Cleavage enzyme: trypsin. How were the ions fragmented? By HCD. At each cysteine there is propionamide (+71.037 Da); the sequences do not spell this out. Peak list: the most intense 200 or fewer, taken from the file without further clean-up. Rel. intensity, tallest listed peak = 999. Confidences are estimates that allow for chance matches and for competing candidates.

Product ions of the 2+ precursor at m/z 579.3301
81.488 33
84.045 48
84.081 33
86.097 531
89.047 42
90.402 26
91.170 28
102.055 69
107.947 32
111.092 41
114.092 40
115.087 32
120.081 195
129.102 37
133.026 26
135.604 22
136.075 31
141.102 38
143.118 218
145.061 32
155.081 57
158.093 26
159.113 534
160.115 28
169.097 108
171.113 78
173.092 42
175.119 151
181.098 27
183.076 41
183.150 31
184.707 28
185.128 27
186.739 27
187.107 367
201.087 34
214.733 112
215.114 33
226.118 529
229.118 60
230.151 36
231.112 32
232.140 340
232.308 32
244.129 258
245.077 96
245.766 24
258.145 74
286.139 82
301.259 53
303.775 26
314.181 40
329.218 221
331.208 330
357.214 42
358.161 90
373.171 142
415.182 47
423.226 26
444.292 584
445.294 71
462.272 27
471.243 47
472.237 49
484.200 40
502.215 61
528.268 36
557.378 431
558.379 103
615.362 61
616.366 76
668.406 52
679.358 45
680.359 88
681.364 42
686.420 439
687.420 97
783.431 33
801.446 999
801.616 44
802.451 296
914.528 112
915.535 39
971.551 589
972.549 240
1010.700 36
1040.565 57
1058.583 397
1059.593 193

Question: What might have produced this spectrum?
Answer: VSGLDEILVGR
Estimated probability: 0.99

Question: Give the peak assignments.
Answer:
84.045,Imm-E-H2O
86.097,Imm-L/I
102.055,Imm-E
143.118,internal GL-CO
145.061,internal SG
158.093,y1-NH3
159.113,a2
160.115,a2 M+1
169.097,b2-H2O
171.113,internal GL
175.119,y1
187.107,b2
215.114,y2-NH3
226.118,b3-H2O
229.118,internal LD
232.140,y2
244.129,b3
245.077,internal DE
258.145,internal SGL
286.139,internal GLD
314.181,y3-NH3
329.218,a4
331.208,y3
357.214,b4
358.161,internal LDE
373.171,internal SGLD
415.182,internal GLDE
444.292,y4
445.294,y4 M+1
471.243,internal LDEI
472.237,b5
557.378,y5
558.379,y5 M+1
668.406,y6-H2O
686.420,y6
687.420,y6 M+1
783.431,y7-H2O
801.446,y7
802.451,y7 M+1
914.528,y8
915.535,y8 M+1
971.551,y9
972.549,y9 M+1
1040.565,y10-H2O
1058.583,y10
1059.593,y10 M+1

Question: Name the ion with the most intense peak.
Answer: The ion observed at m/z 801.446 is y7. It represents the last 7 residues (DEILVGR), charge 1+.

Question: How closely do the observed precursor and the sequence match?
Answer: Compared with the calculated m/z (579.3299), the error amounts to +0.4 ppm.